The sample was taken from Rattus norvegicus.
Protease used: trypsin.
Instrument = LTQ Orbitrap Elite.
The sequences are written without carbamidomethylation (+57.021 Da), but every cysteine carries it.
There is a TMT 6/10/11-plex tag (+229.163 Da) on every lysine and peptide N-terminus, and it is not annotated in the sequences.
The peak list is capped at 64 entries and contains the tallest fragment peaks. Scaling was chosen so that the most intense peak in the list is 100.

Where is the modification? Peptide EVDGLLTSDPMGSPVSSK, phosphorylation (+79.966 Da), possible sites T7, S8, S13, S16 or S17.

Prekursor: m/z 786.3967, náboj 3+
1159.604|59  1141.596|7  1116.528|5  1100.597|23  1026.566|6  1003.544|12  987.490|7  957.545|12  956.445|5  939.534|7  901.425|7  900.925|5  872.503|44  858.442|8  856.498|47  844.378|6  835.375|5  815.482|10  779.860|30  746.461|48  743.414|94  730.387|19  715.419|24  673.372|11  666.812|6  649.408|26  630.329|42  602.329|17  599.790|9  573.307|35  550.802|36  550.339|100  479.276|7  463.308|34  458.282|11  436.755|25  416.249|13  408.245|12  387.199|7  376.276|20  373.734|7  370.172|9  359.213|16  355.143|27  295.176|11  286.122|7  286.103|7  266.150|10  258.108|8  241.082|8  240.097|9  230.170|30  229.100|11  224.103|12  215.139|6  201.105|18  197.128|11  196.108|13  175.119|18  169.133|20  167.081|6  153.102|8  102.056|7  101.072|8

There is a fit between y3 at 550.339, y4 at 649.408 and y5 at 746.461 and S13, and none between y3 at 550.339, y4 at 649.408 and y5 at 746.461 and S16. A modification at S13 accounts for y2 at 463.308, y3 at 550.339 and y5 at 746.461, whereas one at S17 does not. Ion evidence (y9++ at 599.790 and b9 at 1159.604) fits S13, not S8. It sits on S13: EVDGLLTSDPMGS(+79.97)PVSSK.

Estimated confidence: almost certain
Ions assigned: 102.056: E immonium, 169.133: internal-PV-CO, 197.128: internal-PV, 201.105: internal-PM-CO, 215.139: internal-LT, 229.100: internal-PM, 230.170: whole tag, 286.122: internal-PMG, 359.213: b1, 373.734: y5++, 376.276: y1, 408.245: y6-H3PO4++, 436.755: y7-H3PO4++, 458.282: b2, 463.308: y2, 550.339: y3, 550.802: y9-H3PO4++, 573.307: b3, 599.790: y9++, 630.329: b4, 649.408: y4, 715.419: a5, 743.414: b5, 746.461: y5, 815.482: y6-H3PO4, 856.498: b6, 872.503: y7-H3PO4, 939.534: b7-H2O, 957.545: b7, 1003.544: y8-H3PO4, 1026.566: b8-H2O, 1100.597: y9-H3PO4, 1141.596: b9-H2O, 1159.604: b9